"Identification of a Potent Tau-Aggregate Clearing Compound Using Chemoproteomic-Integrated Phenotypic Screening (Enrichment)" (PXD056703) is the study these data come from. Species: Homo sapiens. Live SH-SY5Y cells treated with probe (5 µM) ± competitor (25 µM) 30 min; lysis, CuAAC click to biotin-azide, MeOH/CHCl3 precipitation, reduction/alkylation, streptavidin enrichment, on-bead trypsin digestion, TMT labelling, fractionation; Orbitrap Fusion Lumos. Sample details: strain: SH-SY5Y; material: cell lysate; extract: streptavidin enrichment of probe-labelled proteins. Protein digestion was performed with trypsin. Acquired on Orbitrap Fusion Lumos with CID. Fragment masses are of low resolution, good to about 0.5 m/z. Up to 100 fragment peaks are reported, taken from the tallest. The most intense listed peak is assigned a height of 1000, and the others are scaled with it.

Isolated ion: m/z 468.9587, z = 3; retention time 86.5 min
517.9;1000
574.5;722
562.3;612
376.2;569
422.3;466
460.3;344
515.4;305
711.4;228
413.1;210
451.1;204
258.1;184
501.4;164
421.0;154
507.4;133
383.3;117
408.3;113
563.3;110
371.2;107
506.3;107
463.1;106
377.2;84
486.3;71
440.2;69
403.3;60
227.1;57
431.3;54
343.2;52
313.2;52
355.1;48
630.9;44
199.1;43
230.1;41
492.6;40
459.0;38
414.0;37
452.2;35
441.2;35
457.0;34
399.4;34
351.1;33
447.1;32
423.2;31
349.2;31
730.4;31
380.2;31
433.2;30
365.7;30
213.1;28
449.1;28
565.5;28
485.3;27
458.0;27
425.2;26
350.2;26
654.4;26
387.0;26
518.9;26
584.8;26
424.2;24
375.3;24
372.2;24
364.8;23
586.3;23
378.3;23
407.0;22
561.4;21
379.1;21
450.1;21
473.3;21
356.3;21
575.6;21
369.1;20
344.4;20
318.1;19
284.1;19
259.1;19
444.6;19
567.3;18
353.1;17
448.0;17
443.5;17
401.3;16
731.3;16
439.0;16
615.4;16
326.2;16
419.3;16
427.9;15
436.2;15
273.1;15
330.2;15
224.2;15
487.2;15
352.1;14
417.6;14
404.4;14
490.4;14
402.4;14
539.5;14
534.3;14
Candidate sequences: {"SGLLDK(tmt)WK(tmt)": "99%"}
Elemental formula: C60[13C]8H111N13[15N]2O16; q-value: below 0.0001; Species: Homo sapiens; Measured neutral mass: 1403.854 Da; Order not shown by the fragments: S1-G2
Marked peaks:
y(1) +K(tmt): 376.2
y(2) +W: 562.3
y(3)++ +K(tmt): 460.3
y(4)++ +D: 517.9
y(5)++ +L: 574.5
y(5)+++: 383.3
y(6)+++ +L: 421.0
b(3) +SGL: 258.1
b(4) +L: 371.2
b(5) +D: 486.3
b(6)++ +K(tmt): 422.3
b(7)++ +W: 515.4
b(6)-H2O++: 413.1
b(7)-H2O++: 506.3
a(3): 230.1
parent-H2O+++: 463.1
b(4) isotope: 372.2
y(1) isotope: 377.2
b(5) isotope: 487.2
y(2) isotope: 563.3